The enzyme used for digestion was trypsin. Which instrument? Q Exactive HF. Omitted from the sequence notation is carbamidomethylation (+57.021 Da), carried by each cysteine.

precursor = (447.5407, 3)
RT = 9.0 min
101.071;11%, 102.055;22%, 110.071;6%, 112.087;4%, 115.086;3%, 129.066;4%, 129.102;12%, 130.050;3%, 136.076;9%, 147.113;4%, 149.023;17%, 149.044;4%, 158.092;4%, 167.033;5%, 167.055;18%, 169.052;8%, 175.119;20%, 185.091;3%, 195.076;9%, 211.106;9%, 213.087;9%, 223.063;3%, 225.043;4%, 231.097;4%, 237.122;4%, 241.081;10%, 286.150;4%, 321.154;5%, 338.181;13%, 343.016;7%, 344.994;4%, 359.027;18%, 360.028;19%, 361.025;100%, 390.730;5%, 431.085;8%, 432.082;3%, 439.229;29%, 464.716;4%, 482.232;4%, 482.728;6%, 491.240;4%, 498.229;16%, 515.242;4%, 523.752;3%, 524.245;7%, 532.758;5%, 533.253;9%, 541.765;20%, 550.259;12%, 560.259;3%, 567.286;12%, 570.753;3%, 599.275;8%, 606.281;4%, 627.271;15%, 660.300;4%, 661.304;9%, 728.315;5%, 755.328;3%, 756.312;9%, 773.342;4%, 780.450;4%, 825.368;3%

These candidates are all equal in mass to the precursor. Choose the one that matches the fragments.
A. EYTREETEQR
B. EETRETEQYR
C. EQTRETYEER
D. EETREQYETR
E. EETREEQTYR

E fits best. Matched b and y ions by option: 3 for A, 6 for B, 2 for C, 6 for D and 8 for E.

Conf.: 0.99
Peak assignments:
ion	m/z
y(3)	439.229
a(1)	102.055
y(8)(2+)	541.765
y(1)	175.119
b(4)-H2O	498.229
b(5)-H2O	627.271
y(2)	338.181
y(4)-NH3	550.259
y(4)	567.286
immonium Q	101.071
b(2)-H2O	241.081
b(6)-H2O	756.312
y(8)-NH3(2+)	533.253
immonium Y	136.076
y(7)-NH3(2+)	482.728
y(8)-H2O(2+)	532.758
y(2)-NH3	321.154
a(2)	231.097
immonium R-NH3	112.087
y(7)(2+)	491.240
y(7)-H2O(2+)	482.232
y(9)(2+)	606.281
y(1)-NH3	158.092
y(6)	825.368